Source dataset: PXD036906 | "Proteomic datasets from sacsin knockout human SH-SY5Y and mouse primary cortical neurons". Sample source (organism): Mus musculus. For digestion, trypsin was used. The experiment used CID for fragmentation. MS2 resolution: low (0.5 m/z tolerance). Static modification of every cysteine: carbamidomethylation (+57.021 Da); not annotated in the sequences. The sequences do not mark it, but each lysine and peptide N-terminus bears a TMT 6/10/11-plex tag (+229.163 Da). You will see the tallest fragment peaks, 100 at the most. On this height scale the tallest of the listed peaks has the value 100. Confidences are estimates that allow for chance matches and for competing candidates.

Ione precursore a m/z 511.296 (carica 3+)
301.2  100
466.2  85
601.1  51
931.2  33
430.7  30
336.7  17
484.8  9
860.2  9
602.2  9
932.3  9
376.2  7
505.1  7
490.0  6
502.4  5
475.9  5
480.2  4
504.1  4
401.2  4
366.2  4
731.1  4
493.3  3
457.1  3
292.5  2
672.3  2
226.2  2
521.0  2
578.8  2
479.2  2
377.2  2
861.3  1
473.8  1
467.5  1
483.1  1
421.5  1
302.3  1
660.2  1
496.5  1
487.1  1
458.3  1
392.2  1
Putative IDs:
1) TSELAEAPQK (99%)
Modifications: only the fixed ones; Backbone bonds with an ion: 6 of 9; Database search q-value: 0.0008; Taxon: Mus musculus; Observed mass: 1530.866 Da; Residues the ladder does not order: T1-E3, L4-A5
Peaks accounted for:
  376.2 y(1)
  504.1 y(2)
  601.1 y(3)
  301.2 y(3)++
  672.3 y(4)
  336.7 y(4)++
  401.2 y(5)++
  493.3 y(7)++
  731.1 b(5)
  366.2 b(5)++
  860.2 b(6)
  430.7 b(6)++
  931.2 b(7)
  466.2 b(7)++
  578.8 b(9)++
  457.1 b(7)-H2O++
  505.1 precursor-H2O+++
  377.2 y(1) isotope
  602.2 y(3) isotope
  861.3 b(6) isotope
  932.3 b(7) isotope